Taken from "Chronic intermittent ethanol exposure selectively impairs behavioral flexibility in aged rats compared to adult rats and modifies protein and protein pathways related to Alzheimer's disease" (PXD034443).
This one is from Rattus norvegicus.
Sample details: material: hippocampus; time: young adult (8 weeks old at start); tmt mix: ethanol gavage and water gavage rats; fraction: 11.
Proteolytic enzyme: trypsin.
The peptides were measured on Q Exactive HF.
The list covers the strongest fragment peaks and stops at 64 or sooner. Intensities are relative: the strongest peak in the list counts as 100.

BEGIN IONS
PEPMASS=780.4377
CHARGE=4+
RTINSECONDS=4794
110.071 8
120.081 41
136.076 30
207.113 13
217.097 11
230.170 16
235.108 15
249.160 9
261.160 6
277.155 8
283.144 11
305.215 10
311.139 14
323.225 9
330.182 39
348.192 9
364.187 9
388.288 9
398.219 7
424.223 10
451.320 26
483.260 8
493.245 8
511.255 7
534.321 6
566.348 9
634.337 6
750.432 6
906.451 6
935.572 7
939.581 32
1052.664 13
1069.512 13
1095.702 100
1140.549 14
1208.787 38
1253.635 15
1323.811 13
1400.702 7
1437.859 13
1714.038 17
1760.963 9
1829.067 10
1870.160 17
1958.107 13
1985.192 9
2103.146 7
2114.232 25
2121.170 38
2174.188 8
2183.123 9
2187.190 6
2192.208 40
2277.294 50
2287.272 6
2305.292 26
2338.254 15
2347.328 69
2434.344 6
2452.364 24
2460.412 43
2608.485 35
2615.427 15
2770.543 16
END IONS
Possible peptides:
- FSLYFLAYEDK[TMTpro]NDIPK[TMTpro]DK[TMTpro], very high
PTMs: a TMTpro tag on K11, a TMTpro tag on K16 and a TMTpro tag on K18 | Calculated monoisotopic mass: 3117.7208 Da | Precursor error: +0.3 ppm | Explained intensity: 52% | Bonds covered: 13 of 17 | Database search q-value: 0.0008 | Source protein: Lactoylglutathione lyase (Glo1, Q6P7Q4) | Protein positions: 68-85 | Organism: Rattus norvegicus | Precursor neutral mass: 3117.722 Da
Interpreted peaks:
| m/z | ion |
|---|---|
| 451.320 | y1 |
| 566.348 | y2 |
| 1095.702 | y4 |
| 1208.787 | y5 |
| 1323.811 | y6 |
| 1437.859 | y7 |
| 1870.160 | y8 |
| 1985.192 | y9 |
| 2114.232 | y10 |
| 2277.294 | y11 |
| 2608.485 | y14 |
| 235.108 | b2 |
| 348.192 | b3 |
| 511.255 | b4 |
| 217.097 | b2-H2O |
| 330.182 | b3-H2O |
| 493.245 | b4-H2O |
| 207.113 | a2 |
| 483.260 | a4 |
| 249.160 | int. LY-CO |
| 261.160 | int. FL |
| 277.155 | int. LY |
| 283.144 | int. YF-CO |
| 311.139 | int. YF |
| 364.187 | int. SLY |
| 424.223 | int. LYF |
| 120.081 | imm. F |
| 136.076 | imm. Y |
| 305.215 | cleaved tag |